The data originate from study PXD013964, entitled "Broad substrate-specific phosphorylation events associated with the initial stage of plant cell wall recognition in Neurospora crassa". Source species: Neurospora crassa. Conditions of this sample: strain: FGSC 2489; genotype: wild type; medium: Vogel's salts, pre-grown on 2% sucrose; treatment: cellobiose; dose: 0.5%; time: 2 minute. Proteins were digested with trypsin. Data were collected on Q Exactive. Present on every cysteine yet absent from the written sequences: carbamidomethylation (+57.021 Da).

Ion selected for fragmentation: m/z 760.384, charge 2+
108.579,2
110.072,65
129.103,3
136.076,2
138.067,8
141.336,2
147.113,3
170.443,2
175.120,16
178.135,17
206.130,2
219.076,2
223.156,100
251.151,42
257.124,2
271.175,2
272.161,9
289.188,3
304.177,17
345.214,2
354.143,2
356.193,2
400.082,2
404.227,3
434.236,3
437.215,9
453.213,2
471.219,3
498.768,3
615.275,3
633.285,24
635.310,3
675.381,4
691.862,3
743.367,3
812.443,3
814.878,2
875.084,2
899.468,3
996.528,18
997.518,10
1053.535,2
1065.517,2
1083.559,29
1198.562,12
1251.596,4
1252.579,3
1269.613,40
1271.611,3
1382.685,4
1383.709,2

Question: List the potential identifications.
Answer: HIADSPSHQLSATR, almost certain

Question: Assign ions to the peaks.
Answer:
110.072 immonium H
175.120 y(1)
223.156 a(2)
251.151 b(2)
272.161 LSA internal
304.177 b(3)-H2O
434.236 y(4)
437.215 b(4)
498.768 y(9)^2
635.310 y(12)^2
675.381 y(6)
691.862 y(13)^2
812.443 y(7)
899.468 y(8)
996.528 y(9)
1083.559 y(10)
1198.562 y(11)
1251.596 y(12)-H2O
1252.579 y(12)-NH3
1269.613 y(12)
1382.685 y(13)

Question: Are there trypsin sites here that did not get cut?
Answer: None present.

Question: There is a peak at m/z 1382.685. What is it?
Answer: For m/z 1382.685, the assignment is y(13): the last 13 residues (IADSPSHQLSATR), charge 1+.